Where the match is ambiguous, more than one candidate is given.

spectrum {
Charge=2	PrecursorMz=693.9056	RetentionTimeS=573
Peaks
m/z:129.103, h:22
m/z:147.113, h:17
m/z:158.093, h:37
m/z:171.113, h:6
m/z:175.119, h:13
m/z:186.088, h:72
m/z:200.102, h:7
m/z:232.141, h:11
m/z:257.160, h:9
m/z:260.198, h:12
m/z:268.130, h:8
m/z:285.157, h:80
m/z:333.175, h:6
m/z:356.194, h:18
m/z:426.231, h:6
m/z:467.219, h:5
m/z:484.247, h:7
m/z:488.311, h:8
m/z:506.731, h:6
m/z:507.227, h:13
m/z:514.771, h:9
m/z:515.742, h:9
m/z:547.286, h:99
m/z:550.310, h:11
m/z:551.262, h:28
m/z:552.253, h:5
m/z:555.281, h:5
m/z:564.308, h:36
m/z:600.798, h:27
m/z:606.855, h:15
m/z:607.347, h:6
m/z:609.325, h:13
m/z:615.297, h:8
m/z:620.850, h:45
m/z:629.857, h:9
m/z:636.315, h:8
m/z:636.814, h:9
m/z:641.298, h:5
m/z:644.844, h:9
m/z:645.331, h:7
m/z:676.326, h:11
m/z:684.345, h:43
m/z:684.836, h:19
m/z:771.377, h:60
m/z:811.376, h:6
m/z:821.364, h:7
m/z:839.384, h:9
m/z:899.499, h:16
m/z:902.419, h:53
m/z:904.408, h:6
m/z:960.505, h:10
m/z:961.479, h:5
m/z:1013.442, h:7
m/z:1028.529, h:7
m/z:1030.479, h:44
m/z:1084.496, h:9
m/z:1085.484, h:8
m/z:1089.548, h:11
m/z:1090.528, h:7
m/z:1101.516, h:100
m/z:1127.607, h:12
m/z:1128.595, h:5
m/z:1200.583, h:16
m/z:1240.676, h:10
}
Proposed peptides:
1. KREELKDEVIK, probability 90%
Elemental formula: C60H107N17O20
Stretches of unproven order: R2-D7
Peak assignments: 129.103 (y1-H2O) | 147.113 (y1) | 260.198 (y2) | 488.311 (y4) | 514.771 (b8++) | 564.308 (b9++) | 620.850 (b10++) | 629.857 (y10++) | 899.499 (b7) | 1127.607 (b9)
Probably mixed in: NAVAQMSHPTSSR (2+, m/z 693.34): 175.119 (y1) | 186.088 (b2) | 285.157 (b3) | 356.194 (b4) | 547.286 (y5) | 615.297 (b6) | 684.345 (y6) | 771.377 (y7) | 839.384 (b8) | 902.419 (y8) | 1030.479 (y9) | 1101.516 (y10) | 1200.583 (y11)

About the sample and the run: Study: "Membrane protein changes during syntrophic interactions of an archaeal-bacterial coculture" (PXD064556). The study covers Nitratidesulfovibrio vulgaris str. Hildenborough and Methanococcus maripaludis S2. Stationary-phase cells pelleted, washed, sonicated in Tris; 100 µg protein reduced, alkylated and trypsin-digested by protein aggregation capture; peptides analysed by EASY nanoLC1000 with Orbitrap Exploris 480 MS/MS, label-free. Sample details: material: whole cells; medium: CCMA medium, anaerobic, 37 °C; time: stationary phase. The digest was prepared with trypsin. Recorded with HCD fragmentation (instrument: Orbitrap Exploris 480).